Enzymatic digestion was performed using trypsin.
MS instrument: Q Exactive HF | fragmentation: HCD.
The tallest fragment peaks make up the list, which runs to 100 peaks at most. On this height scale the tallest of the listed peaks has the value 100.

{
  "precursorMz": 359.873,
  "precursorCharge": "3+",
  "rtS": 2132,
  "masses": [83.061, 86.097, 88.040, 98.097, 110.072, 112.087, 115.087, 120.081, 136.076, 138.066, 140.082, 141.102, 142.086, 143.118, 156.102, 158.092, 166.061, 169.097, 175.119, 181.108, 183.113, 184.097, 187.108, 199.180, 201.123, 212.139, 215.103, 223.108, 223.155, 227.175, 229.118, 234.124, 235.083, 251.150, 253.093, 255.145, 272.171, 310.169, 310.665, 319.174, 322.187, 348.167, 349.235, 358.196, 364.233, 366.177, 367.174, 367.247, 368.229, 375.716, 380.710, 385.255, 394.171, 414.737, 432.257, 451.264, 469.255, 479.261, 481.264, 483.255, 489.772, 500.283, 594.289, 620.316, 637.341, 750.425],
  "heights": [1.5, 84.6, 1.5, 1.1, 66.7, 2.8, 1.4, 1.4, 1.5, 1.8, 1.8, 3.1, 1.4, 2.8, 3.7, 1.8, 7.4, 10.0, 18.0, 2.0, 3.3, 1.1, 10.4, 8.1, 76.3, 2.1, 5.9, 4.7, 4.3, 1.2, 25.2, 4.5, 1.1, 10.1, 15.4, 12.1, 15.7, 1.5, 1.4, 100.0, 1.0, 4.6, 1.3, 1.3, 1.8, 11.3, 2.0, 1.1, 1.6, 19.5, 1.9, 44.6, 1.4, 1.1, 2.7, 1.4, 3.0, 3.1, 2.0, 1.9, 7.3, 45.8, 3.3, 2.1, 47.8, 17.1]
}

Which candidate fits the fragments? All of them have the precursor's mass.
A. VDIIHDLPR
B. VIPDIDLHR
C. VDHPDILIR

A = VDIIHDLPR. Compare the matched b and y ions: 11 for A, 2 for B and 4 for C.

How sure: 0.99
Fragment ions:
- 86.097: imm. L/I
- 88.040: imm. D
- 110.072: imm. H
- 112.087: imm. R-NH3
- 158.092: y1-NH3
- 175.119: y1
- 187.108: a2
- 199.180: internal II-CO
- 201.123: internal DI-CO
- 215.103: b2
- 223.155: internal IH-CO
- 227.175: internal II
- 229.118: internal DI
- 251.150: internal IH
- 253.093: internal HD
- 255.145: y2-NH3
- 272.171: y2
- 310.169: y5-H2O++
- 319.174: y5++
- 364.233: internal IIH
- 366.177: internal IHD
- 367.247: y3-H2O
- 368.229: y3-NH3
- 375.716: y6++
- 385.255: y3
- 432.257: y7++
- 479.261: internal DIIH
- 483.255: y4-NH3
- 489.772: y8++
- 500.283: y4
- 620.316: y5-NH3
- 637.341: y5
- 750.425: y6